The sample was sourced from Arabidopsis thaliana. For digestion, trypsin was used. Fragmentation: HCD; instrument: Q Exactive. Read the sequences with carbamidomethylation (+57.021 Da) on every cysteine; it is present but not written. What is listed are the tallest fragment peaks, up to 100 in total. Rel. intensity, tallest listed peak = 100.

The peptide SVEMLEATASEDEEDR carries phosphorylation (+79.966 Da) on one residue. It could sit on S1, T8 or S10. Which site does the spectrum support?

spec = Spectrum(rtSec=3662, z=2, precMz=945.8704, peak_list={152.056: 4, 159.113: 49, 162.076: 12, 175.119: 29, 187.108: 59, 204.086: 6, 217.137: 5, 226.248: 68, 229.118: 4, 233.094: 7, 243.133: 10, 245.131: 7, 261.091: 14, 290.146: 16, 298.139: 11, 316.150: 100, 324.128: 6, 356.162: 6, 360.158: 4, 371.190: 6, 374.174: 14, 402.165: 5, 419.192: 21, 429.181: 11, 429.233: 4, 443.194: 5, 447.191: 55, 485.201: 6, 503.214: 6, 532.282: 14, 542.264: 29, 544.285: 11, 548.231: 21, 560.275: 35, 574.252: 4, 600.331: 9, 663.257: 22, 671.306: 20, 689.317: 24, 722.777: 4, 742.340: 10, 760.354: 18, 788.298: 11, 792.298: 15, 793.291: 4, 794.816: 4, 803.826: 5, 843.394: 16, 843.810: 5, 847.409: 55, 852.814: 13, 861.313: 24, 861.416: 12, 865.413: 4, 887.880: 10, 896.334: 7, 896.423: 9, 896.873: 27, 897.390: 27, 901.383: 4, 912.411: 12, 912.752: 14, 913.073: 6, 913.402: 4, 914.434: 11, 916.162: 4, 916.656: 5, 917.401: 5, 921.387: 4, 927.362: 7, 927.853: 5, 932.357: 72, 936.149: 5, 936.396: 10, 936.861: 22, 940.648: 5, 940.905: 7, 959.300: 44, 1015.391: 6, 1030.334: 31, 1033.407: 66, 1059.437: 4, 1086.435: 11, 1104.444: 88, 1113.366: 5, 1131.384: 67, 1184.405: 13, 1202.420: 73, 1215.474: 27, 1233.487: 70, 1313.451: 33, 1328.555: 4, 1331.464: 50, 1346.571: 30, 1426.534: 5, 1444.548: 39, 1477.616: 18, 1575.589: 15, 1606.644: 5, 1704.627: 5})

S10 is the site: SVEMLEATAS[+79.9663]EDEEDR. There is a fit between y7 at 959.300 and y8 at 1030.334 and S10, and none between y7 at 959.300 and y8 at 1030.334 and T8. Ion evidence (b3 at 316.150, y9 at 1131.384 and y10 at 1202.420) fits S10, not S1.

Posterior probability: 0.99
Marked peaks: 316.150 is b3, 1104.444 is y10-H3PO4, 1202.420 is y10, 932.357 is y8-H3PO4, 1233.487 is y11-H3PO4, 1131.384 is y9, 1033.407 is y9-H3PO4, 187.108 is b2, 447.191 is b4, 1331.464 is y11, 159.113 is a2, 959.300 is y7, 1444.548 is y12, 560.275 is b5, 1313.451 is y11-H2O, 1030.334 is y8, 1346.571 is y12-H3PO4, 542.264 is b5-H2O, 175.119 is y1, 896.873 is prec-H3PO4²⁺, 689.317 is b6, 936.861 is prec-H2O²⁺, 663.257 is y5, 548.231 is y4, 419.192 is y3, 671.306 is b6-H2O, 1477.616 is y13-H3PO4, 760.354 is b7, 843.394 is b8-H2O, 290.146 is y2, 792.298 is y6, 1575.589 is y13, 374.174 is internal-EML, 532.282 is a5, 261.091 is internal-EM, 852.814 is y14²⁺, 1184.405 is y10-H2O, 914.434 is b9-H2O, 429.181 is b4-H2O, 788.298 is y13²⁺, 298.139 is b3-H2O, 243.133 is internal-LE, 742.340 is b7-H2O, 233.094 is internal-EM-CO, 245.131 is internal-ML, 356.162 is internal-EML-H2O, 503.214 is internal-EMLE, 217.137 is internal-ML-CO, 1606.644 is y14-H3PO4, 803.826 is y14-H3PO4²⁺, 843.810 is y14-H2O²⁺, 1704.627 is y14, 1113.366 is y9-H2O, 402.165 is y3-NH3, 1426.534 is y12-H2O, 360.158 is internal-VEM, 229.118 is internal-VE, 722.777 is y12²⁺